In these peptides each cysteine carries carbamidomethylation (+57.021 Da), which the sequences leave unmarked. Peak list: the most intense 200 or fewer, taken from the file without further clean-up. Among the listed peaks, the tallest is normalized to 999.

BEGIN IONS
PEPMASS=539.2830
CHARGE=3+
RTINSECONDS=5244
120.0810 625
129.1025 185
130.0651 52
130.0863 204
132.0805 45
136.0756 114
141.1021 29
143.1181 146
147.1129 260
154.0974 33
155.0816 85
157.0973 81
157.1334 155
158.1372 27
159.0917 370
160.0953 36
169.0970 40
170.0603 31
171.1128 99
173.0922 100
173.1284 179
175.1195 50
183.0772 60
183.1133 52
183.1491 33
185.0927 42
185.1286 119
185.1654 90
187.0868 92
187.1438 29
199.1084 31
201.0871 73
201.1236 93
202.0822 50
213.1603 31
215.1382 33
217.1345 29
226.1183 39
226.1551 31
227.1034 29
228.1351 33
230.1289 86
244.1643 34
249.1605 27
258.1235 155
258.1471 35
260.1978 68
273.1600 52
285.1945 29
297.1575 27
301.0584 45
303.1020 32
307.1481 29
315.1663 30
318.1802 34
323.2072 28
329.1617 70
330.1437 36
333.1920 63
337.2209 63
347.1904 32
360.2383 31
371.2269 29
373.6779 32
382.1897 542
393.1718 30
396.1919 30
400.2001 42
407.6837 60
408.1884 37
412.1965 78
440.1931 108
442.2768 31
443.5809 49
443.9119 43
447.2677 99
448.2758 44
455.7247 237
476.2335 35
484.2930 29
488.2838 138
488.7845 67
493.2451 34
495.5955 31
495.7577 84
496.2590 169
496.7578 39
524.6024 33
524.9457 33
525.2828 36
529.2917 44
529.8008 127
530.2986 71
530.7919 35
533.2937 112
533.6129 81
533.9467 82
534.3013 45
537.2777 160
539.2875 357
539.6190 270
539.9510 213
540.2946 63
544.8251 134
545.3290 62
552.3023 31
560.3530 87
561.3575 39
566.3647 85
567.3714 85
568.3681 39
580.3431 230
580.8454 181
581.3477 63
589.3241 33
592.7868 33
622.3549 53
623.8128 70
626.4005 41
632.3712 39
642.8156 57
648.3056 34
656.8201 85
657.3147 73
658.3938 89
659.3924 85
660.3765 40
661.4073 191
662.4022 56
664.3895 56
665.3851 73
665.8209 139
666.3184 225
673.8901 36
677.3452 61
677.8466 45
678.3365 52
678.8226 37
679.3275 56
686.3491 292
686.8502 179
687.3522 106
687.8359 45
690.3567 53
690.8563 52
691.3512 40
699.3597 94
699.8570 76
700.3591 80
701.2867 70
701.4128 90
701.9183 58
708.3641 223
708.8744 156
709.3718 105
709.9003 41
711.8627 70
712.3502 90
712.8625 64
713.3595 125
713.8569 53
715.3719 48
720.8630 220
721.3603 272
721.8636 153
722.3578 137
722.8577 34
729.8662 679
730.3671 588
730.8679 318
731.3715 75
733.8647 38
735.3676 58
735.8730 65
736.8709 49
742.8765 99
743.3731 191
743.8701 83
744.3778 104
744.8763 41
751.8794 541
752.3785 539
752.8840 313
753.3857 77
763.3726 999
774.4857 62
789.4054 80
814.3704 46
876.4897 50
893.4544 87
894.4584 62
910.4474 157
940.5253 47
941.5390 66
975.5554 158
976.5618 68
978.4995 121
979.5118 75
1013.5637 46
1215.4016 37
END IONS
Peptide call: ISGLIYEETRGVLK + a calcium ion in place of two protons (+37.947 Da) (site open)
Reliability: low
Not ruled out: -
Assigned peaks:
147.1129  y(1)+
260.1978  y(2)+
337.2209  y(6)++
708.3641  y(12)++
751.8794  y(13)++
201.1236  b(2)+
258.1471  b(3)+
371.2269  b(4)+
814.3704  b(7)+
678.8226  b(12)++
735.3676  b(13)++
129.1025  y(1)-H2O+
130.0863  y(1)-NH3+
476.2335  y(8)-H2O++
699.3597  y(12)-H2O++
742.8765  y(13)-H2O++
743.3731  y(13)-NH3++
183.1133  b(2)-H2O+
173.1284  a(2)+
533.6129  precursor-NH3+++
539.2875  precursor+++
136.0756  imm(Y)
533.9467  precursor-NH3+++ isotope
539.6190  precursor+++ isotope
539.9510  precursor+++ 2nd isotope
679.3275  b(12)++ isotope
699.8570  y(12)-H2O++ isotope
700.3591  y(12)-H2O++ 2nd isotope
735.8730  b(13)++ isotope
743.8701  y(13)-NH3++ isotope
744.3778  y(13)-NH3++ 2nd isotope
744.8763  y(13)-NH3++ 3rd isotope
752.3785  y(13)++ isotope
752.8840  y(13)++ 2nd isotope
753.3857  y(13)++ 3rd isotope

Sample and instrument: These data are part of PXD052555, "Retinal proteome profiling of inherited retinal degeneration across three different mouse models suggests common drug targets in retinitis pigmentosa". Material from Mus musculus was analysed. Retinal proteomes of inherited retinal degeneration mouse models were compared with age- and sex-matched wild-type mice to find shared disease pathways and possible drug targets in retinitis pigmentosa. This set holds the rd10 cohort reared in darkness to postnatal day 28, then moved to cyclic light and sampled at postnatal day 38, with 6 rd10 and 6 wild-type retinas analysed by data-dependent acquisition. The sample: material: retina; genotype: wild type; health: healthy; time: postnatal day 38; setting: dark rearing to postnatal day 28, then cyclic light rearing for 9 days; sex: female. Proteolysis: trypsin. Fragmentation: HCD; instrument: Q Exactive.